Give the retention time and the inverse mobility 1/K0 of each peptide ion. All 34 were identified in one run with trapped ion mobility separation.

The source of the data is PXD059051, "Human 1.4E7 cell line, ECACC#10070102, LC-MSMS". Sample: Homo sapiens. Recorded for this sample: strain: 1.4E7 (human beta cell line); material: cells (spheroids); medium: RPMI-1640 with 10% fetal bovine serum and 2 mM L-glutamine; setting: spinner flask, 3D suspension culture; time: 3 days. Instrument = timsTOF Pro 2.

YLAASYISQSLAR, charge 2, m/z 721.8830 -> 1/K0 0.997, RT 32.0 min
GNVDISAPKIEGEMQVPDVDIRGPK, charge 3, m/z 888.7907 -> 1/K0 1.096, RT 31.7 min
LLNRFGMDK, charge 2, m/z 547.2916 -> 1/K0 0.877, RT 16.6 min
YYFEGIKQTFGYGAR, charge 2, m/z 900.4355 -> 1/K0 1.137, RT 31.3 min
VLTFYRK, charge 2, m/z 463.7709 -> 1/K0 0.821, RT 15.5 min
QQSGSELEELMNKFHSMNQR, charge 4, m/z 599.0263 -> 1/K0 0.841, RT 36.2 min
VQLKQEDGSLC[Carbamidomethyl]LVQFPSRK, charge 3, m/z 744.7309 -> 1/K0 0.988, RT 27.7 min
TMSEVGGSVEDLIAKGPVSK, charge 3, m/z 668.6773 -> 1/K0 0.894, RT 32.7 min
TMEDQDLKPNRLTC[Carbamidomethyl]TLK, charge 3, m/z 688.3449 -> 1/K0 0.909, RT 19.2 min
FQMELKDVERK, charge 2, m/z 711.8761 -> 1/K0 0.991, RT 18.9 min
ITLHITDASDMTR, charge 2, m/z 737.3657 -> 1/K0 0.993, RT 24.2 min
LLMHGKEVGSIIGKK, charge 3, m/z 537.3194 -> 1/K0 0.840, RT 15.5 min
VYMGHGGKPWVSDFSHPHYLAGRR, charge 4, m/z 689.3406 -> 1/K0 0.929, RT 20.4 min
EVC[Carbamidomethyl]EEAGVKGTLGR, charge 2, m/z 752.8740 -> 1/K0 1.007, RT 12.3 min
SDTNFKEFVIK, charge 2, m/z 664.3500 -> 1/K0 0.957, RT 25.8 min
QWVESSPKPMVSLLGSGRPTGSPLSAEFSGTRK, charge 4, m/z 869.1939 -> 1/K0 1.061, RT 32.9 min
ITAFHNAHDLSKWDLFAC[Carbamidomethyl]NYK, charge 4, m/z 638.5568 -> 1/K0 0.925, RT 32.3 min
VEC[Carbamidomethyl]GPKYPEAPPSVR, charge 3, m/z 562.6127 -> 1/K0 0.852, RT 15.7 min
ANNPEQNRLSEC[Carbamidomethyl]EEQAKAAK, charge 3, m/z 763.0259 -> 1/K0 0.951, RT 11.5 min
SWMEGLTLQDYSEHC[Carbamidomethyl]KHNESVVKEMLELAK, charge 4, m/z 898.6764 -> 1/K0 1.060, RT 37.9 min
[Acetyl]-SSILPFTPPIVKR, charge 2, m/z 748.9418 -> 1/K0 1.012, RT 40.0 min
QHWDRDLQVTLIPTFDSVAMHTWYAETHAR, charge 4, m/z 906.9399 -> 1/K0 1.084, RT 41.8 min
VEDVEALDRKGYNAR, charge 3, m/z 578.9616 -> 1/K0 0.837, RT 13.3 min
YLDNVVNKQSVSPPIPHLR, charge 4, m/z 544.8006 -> 1/K0 0.837, RT 27.5 min
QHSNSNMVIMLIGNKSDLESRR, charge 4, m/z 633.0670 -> 1/K0 0.877, RT 29.9 min
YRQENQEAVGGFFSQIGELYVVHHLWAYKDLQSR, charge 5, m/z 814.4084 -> 1/K0 0.980, RT 41.9 min
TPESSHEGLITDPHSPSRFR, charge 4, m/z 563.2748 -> 1/K0 0.847, RT 14.6 min
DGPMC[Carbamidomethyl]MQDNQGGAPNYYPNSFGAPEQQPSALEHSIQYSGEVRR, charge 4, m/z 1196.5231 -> 1/K0 1.075, RT 32.4 min
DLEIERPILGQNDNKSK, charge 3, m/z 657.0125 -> 1/K0 0.892, RT 22.5 min
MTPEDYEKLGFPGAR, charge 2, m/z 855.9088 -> 1/K0 1.071, RT 29.8 min
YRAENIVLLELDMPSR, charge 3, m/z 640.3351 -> 1/K0 0.873, RT 37.2 min
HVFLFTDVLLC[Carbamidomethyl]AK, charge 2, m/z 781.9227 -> 1/K0 1.047, RT 41.1 min
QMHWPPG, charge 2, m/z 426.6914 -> 1/K0 0.761, RT 22.7 min
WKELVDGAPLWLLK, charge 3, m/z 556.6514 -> 1/K0 0.891, RT 40.9 min